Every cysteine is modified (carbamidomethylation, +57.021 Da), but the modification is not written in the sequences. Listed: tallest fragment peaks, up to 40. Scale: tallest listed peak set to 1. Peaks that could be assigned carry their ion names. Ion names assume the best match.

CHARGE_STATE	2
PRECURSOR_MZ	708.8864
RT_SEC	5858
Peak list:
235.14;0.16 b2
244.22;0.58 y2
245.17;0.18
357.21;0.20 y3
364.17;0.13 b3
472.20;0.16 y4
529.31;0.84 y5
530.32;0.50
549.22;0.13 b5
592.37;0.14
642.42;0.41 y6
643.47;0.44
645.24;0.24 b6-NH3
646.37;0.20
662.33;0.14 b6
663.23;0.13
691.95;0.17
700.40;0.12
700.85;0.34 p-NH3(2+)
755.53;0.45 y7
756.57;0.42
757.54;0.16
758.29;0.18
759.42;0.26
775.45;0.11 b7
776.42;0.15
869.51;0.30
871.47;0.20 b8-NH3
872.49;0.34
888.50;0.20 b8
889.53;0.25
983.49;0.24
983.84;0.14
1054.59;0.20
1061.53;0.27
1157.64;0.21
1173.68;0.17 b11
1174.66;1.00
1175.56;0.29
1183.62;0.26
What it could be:
1. YAEANLLLGDIPK, firm, 99%
Modifications: none
Molecular formula: C65H105N15O20
Monoisotopic mass: 1415.7660 Da
Precursor error: -5.5 ppm
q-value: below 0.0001
Source protein: pyruvate carboxylase (AB1Y20_022075, A0AB34JG84)
Taxon: Prymnesium parvum
Measured neutral mass: 1415.758 Da

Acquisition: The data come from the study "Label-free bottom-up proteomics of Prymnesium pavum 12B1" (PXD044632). The specimen is from Prymnesium parvum. Conditions of this sample: strain: 12B1; material: lyophilized cell pellet; extract: tryptic peptides (urea/SDS lysate). Proteins were subjected to digestion with trypsin. Tandem mass spectra were obtained on Orbitrap Fusion by means of CID fragmentation. Fragment masses are of low resolution, good to about 0.5 m/z.